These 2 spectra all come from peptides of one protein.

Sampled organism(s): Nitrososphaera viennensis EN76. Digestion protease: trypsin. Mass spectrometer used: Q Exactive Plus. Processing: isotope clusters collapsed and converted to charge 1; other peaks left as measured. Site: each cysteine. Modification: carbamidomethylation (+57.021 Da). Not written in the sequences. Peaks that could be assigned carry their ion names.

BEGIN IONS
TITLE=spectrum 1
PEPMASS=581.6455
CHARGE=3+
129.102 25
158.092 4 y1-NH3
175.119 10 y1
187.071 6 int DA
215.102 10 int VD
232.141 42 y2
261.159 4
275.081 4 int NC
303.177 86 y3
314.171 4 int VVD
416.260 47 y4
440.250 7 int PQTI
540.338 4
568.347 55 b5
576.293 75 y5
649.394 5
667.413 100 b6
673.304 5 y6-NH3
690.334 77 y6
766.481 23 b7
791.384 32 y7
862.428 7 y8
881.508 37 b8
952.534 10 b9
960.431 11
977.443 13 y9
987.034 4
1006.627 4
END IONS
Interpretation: KPQTIVVDATNCIAGR 0.99

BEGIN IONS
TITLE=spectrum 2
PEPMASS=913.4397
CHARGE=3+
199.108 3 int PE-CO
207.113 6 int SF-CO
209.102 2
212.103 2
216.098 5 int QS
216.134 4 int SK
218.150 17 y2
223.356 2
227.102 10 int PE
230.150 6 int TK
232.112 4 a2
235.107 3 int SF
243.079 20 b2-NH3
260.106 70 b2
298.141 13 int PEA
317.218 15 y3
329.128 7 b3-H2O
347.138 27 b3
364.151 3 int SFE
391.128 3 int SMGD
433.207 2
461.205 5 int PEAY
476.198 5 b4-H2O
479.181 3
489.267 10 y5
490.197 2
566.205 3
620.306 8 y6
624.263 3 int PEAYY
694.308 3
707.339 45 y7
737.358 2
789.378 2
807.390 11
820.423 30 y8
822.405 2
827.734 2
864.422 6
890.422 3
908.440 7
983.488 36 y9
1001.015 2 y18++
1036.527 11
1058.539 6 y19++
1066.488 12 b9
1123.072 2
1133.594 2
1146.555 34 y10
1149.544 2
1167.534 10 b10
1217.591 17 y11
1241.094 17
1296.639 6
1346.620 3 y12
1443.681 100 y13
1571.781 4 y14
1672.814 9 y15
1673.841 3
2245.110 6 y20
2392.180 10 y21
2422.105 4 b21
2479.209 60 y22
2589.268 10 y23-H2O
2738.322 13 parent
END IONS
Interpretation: MQSFEDSKITKPEAYYISMGDVAK 0.99

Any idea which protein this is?
Large ribosomal subunit protein uL13 (rpl13p, A0A060HEZ5).

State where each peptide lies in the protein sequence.
KPQTIVVDATNCIAGR (9-24), MQSFEDSKITKPEAYYISMGDVAK (123-146).

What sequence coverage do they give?
The coverage comes to 40 of 155 residues, or 26%.